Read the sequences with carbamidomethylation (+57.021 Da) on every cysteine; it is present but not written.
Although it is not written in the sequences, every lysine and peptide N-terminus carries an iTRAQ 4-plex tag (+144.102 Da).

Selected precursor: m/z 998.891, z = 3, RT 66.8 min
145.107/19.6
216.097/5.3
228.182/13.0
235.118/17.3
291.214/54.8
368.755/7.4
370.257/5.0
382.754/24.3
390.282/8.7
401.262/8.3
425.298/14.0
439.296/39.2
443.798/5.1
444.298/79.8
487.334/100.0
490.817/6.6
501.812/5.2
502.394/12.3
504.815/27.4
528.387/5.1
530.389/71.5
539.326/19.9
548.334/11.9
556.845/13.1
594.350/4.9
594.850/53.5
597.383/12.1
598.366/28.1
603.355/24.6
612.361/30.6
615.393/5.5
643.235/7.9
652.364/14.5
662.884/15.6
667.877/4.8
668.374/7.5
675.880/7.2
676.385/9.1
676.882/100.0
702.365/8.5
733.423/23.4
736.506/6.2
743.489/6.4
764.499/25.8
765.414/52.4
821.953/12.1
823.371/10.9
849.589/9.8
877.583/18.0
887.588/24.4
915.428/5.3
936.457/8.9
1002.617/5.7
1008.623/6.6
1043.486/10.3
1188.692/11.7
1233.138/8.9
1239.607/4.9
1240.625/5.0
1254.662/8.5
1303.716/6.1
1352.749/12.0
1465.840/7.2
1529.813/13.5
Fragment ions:
291.21: y(1)
390.28: y(2)
487.33: y(3)
615.39: y(4)
887.59: y(5)
444.30: y(5)^2
1002.62: y(6)
501.81: y(6)^2
1188.69: y(7)
594.85: y(7)^2
1303.72: y(8)
652.36: y(8)^2
1529.81: y(10)
765.41: y(10)^2
821.95: y(11)^2
1233.14: y(18)^2
530.39: b(2)
764.50: b(4)
382.75: b(4)^2
877.58: b(5)
439.30: b(5)^2
1008.62: b(6)
504.82: b(6)^2
548.33: b(7)^2
612.36: b(8)^2
1352.75: b(9)
676.88: b(9)^2
1465.84: b(10)
733.42: b(10)^2
1254.66: b(17)^2
597.38: y(4)-H2O
598.37: y(4)-NH3
539.33: b(7)-H2O^2
603.36: b(8)-H2O^2
667.88: b(9)-H2O^2
668.37: b(9)-NH3^2
502.39: a(2)
736.51: a(4)
849.59: a(5)
216.10: int. SQ
235.12: int. PH
370.26: int. KP
401.26: int. KQ
643.24: int. PEDWD
702.37: int. WDKQ
915.43: int. PEDWDK
145.11: whole tag
Sequence: IKPHLMSQELPEDWDKQPVK - 99%
PTMs: only the fixed ones
Elemental formula: C125[13C]12H220N32[15N]4O36S
Share of listed intensity explained: 88%
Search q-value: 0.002

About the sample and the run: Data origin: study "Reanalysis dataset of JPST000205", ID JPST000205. This one is from Homo sapiens. The sample: strain: HCT116; material: cells; health: colorectal cancer; itraq mix: metastatic clone (116, 117) vs non-metastatic parent clone (114, 115). Digested with trypsin. Tandem mass spectra were obtained on LTQ Orbitrap Velos.